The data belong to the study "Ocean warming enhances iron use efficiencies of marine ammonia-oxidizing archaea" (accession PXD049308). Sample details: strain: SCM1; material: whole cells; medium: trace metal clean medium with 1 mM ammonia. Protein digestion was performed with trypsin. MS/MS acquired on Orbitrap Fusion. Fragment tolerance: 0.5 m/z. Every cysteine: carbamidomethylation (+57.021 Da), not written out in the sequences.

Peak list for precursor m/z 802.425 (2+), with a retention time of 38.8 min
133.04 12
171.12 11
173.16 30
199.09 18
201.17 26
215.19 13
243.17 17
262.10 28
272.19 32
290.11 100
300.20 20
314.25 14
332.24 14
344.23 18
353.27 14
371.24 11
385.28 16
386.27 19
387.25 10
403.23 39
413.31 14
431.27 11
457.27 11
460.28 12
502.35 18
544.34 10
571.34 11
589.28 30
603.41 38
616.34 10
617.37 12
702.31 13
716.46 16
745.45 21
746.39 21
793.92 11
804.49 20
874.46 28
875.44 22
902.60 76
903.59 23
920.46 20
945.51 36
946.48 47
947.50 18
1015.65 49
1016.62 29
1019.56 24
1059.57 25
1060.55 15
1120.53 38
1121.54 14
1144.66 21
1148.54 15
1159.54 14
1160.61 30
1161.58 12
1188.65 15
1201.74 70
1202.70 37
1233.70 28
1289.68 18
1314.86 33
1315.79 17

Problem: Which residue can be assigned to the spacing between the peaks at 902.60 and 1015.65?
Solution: The match is leucine or isoleucine (L/I): gap 113.05, residue mass 113.08.

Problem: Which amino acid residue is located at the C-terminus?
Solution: Residue: lysine (K).

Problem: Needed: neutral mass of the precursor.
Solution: 1602.835 Da, from (m/z − 1.00728) × 2.

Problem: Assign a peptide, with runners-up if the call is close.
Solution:
#1 CELGEIVSITGLNAK (99%)

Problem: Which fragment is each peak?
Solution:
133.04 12 a1
171.12 11 ?
173.16 30 ?
199.09 18 ?
201.17 26 y2-NH3
215.19 13 ?
243.17 17 ?
262.10 28 a2
272.19 32 b2-H2O
290.11 100 b2
300.20 20 ?
314.25 14 y3-H2O
332.24 14 y3
344.23 18 ?
353.27 14 ?
371.24 11 ?
385.28 16 b3-H2O
386.27 19 ?
387.25 10 ?
403.23 39 b3
413.31 14 ?
431.27 11 ?
457.27 11 ?
460.28 12 b4
502.35 18 y5
544.34 10 ?
571.34 11 b5-H2O
589.28 30 b5
603.41 38 y6
616.34 10 ?
617.37 12 ?
702.31 13 b6
716.46 16 y7
745.45 21 ?
746.39 21 ?
793.92 11 ?
804.49 20 ?
874.46 28 ?
875.44 22 ?
902.60 76 y9
903.59 23 y9 M+1
920.46 20 ?
945.51 36 ?
946.48 47 ?
947.50 18 ?
1015.65 49 y10
1016.62 29 y10 M+1
1019.56 24 ?
1059.57 25 ?
1060.55 15 ?
1120.53 38 ?
1121.54 14 ?
1144.66 21 y11
1148.54 15 ?
1159.54 14 b11
1160.61 30 ?
1161.58 12 ?
1188.65 15 ?
1201.74 70 y12
1202.70 37 y12 M+1
1233.70 28 ?
1289.68 18 ?
1314.86 33 y13
1315.79 17 y13 M+1